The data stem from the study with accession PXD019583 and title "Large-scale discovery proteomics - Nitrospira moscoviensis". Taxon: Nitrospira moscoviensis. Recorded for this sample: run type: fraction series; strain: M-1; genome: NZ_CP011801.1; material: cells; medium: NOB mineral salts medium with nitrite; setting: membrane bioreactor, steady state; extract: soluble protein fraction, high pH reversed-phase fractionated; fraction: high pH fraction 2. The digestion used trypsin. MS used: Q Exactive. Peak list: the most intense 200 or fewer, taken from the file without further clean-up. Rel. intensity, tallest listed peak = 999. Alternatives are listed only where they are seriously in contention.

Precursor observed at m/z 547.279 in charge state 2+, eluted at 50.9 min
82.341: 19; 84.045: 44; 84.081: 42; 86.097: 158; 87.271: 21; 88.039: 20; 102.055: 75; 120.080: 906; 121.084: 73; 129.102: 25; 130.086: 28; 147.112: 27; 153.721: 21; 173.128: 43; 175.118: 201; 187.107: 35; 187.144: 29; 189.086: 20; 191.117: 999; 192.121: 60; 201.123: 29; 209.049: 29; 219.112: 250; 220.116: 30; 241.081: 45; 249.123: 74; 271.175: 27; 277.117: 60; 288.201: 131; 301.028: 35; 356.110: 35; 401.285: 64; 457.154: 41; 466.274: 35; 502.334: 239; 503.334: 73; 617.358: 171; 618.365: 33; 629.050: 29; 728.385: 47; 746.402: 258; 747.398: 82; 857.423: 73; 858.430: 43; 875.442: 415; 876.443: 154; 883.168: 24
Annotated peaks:
y1+: 175.118
y2+: 288.201
y3+: 401.285
y4+: 502.334
y5+: 617.358
y6+: 746.402
y7+: 875.442
b2+: 219.112
y2-NH3+: 271.175
y6-H2O+: 728.385
a2+: 191.117
int. FE-CO: 249.123
int. FE: 277.117
immonium E-H2O: 84.045
immonium L/I: 86.097
immonium D: 88.039
immonium E: 102.055
immonium F: 120.080
immonium F iso1: 121.084
a2+ iso1: 192.121
b2+ iso1: 220.116
y4+ iso1: 503.334
y5+ iso1: 618.365
y7+ iso1: 876.443
Best hit: AFEEDTLLR
Match confidence: confident, 99%
Modifications: none | Formula: C48H76N12O17 | Theoretical neutral mass: 1092.5451 Da | Intensity explained: 85% | Species: Nitrospira moscoviensis | Observed mass: 1092.543 Da